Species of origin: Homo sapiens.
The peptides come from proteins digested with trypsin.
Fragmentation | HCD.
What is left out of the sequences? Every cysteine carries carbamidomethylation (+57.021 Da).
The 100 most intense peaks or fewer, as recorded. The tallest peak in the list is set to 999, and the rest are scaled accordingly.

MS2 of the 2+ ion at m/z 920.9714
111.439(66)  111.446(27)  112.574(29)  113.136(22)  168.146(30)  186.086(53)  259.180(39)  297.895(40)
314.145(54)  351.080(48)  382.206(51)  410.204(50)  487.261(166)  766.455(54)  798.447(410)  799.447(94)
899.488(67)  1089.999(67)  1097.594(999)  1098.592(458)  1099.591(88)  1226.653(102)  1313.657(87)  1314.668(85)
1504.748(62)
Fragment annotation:
487.261 y4
798.447 y7
899.488 y8
1097.594 y10
1226.653 y11
1313.657 y12
410.204 b5-NH3
186.086 GQ internal
314.145 AGGQ internal
799.447 y7 M+1
1098.592 y10 M+1
1099.591 y10 M+2
1314.668 y12 M+1
Assignment: LAGGQTSQ[Deamidated]PTTPLTSPQR (0.85)
Mods: deamidation on Q8
Formula: C77H129N23O29
Theoretical neutral mass: 1839.9327 Da
Matched intensity: 84%
Species: Homo sapiens
Measured neutral mass: 1839.928 Da